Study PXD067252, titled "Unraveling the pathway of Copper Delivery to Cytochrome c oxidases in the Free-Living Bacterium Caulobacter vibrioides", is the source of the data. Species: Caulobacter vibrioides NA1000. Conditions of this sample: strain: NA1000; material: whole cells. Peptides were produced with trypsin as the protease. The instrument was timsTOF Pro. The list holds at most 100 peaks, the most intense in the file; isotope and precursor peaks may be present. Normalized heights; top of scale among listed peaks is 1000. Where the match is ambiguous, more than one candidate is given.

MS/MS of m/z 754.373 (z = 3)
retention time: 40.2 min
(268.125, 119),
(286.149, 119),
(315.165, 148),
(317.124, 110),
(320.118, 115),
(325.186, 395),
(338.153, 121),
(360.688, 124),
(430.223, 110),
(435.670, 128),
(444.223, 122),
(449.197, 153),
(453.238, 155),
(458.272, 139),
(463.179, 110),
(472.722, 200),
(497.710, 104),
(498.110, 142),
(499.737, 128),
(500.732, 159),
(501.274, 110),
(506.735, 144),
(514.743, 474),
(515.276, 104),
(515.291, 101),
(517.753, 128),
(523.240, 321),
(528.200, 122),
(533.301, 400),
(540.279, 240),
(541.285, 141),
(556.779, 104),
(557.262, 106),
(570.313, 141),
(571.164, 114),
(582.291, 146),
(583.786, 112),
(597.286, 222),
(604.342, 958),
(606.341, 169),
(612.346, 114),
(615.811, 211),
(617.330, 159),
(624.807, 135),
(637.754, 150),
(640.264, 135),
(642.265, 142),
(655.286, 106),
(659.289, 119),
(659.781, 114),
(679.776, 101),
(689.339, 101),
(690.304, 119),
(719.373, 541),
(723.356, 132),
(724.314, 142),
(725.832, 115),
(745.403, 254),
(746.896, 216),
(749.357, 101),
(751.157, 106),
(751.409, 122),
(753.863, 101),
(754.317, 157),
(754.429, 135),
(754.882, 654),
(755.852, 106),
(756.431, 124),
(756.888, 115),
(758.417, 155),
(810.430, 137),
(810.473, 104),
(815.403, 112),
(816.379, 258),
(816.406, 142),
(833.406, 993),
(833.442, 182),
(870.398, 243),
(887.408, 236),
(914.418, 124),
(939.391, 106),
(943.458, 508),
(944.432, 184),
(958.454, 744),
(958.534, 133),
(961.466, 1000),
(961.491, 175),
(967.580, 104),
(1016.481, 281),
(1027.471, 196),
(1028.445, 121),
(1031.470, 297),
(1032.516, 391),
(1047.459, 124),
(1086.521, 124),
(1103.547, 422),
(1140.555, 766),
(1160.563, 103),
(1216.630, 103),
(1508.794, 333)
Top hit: NPIQMATMASIAAQNDAGSTLR
Match confidence: 99%
Runners-up: none
Mods: none
Bond coverage: 12 of 21
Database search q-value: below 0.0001
Protein's organism: Caulobacter vibrioides
Neutral mass: 2260.097 Da
Stretches of unproven order: N1-I3, M5-M8, G18-R22
Ions assigned: y5 at 533.301; y6 at 604.342; y7 at 719.373; y8 at 833.406; y9 at 961.466; y10 at 1032.516; y11 at 1103.547; y12 at 1216.630; b3 at 325.186; b4 at 453.238; b8 at 887.408; b9 at 958.454; y4-H2O at 458.272; y5-H2O at 515.291; y8-H2O at 815.403; y8-NH3 at 816.379; y9-H2O at 943.458; y9-NH3 at 944.432; y9-NH3^2+ at 472.722; y11-NH3 at 1086.521; y20-H2O^2+ at 1016.481; b8-NH3 at 870.398; b10-H2O at 1027.471; b10-NH3 at 1028.445; b11-H2O at 1140.555